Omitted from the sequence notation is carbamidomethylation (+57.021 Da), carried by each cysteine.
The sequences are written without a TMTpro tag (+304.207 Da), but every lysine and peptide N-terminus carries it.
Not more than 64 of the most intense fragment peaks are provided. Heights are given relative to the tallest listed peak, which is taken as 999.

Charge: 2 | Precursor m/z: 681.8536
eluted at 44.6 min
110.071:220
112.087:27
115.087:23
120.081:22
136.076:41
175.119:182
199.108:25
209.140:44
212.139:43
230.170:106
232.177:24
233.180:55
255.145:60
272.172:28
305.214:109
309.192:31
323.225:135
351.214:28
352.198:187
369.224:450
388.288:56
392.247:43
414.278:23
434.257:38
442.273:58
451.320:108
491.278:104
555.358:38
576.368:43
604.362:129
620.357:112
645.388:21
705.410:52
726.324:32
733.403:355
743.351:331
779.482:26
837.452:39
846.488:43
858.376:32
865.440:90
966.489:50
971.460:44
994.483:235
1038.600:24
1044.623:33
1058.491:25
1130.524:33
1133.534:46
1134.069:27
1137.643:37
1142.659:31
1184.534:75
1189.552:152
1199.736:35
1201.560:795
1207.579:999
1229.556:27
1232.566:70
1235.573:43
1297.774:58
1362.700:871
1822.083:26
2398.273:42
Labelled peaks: 112.087: Imm-R-NH3, 175.119: y1, 255.145: y2-NH3, 272.172: y2, 305.214: tag ion, 351.214: y3-H2O, 352.198: y3-NH3, 369.224: y3, 392.247: b1, 620.357: b3, 726.324: y6-NH3, 743.351: y6, 858.376: y7, 865.440: b5, 966.489: a6, 971.460: y8, 994.483: b6, 1362.700: prec
Peptide: SLDNMEPPR, probability 99%
Mods: only the fixed ones
Calculated mass: 1361.6934 Da
Protein: non-specific serine/threonine protein kinase (Araf, A6JZR2)
Residues: 34-42
Species: Rattus norvegicus
Observed mass: 1361.693 Da

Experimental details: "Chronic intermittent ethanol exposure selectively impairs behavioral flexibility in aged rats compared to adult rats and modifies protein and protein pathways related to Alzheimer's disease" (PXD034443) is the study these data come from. The sample is from Rattus norvegicus. Protein digestion was performed with trypsin. What were the spectra measured on? Q Exactive HF.